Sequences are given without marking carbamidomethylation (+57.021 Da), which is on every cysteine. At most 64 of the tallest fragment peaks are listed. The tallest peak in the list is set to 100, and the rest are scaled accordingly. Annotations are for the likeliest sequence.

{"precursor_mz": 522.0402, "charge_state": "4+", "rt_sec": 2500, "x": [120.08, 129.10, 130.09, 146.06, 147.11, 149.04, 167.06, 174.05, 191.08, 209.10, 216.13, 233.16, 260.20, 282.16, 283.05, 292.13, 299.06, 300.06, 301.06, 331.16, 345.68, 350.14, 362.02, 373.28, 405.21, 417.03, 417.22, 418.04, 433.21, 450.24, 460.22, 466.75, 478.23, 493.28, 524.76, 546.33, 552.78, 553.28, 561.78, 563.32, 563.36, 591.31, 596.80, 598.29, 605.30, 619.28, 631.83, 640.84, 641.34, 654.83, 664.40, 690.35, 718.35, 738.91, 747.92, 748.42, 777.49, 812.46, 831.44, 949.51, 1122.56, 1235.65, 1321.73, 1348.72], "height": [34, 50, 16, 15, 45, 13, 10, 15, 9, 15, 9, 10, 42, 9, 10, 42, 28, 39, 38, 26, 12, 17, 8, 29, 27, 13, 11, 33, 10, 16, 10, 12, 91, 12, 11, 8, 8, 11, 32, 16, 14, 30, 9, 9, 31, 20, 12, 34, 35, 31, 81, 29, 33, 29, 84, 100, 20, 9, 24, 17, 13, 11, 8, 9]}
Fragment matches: F immonium = 120.08, y1-H2O = 129.10, y1-NH3 = 130.09, y1 = 147.11, b2 = 216.13, y2 = 260.20, internal-TW(kyn) = 292.13, b3 = 331.16, internal-SDF = 350.14, y3 = 373.28, internal-LTW(kyn) = 405.21, internal-PYR = 417.22, a4 = 450.24, b4-H2O = 460.22, b4 = 478.23, y4-NH3 = 546.33, b9-H2O 2+ = 552.78, b9-H2O 2+ M+1 = 553.28, b9 2+ = 561.78, a5 = 563.32, y4 = 563.36, b5 = 591.31, b10 2+ = 605.30, internal-PYRDS = 619.28, b11 2+ = 654.83, y5 = 664.40, internal-PYRDSV = 718.35, y12-H2O 2+ = 738.91, y12 2+ = 747.92, y12 2+ M+1 = 748.42, y6 = 777.49, b9 = 1122.56
Ranked matches:
- KSDFIPYRDSVLTW(kyn)LLK - fairly high, 90%
Modifications: oxidation to kynurenine on W14 | Explained intensity: 66% | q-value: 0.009 | From protein: Kinesin-like protein KIF1C (KIF1C, O43896) | Organism: Homo sapiens | Observed mass: 2084.132 Da | Residues whose order the peaks leave open: K1-S2, P6-D9

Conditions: Sample source (organism): Homo sapiens. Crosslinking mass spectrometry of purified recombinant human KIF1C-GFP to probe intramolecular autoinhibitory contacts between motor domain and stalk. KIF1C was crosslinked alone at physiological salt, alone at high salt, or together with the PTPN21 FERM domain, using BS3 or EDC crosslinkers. Sample details: material: purified recombinant KIF1C-GFP; treatment: none (KIF1C alone); salt: 500 mM NaCl. Protein cleavage by trypsin. The spectra were recorded on Orbitrap Fusion.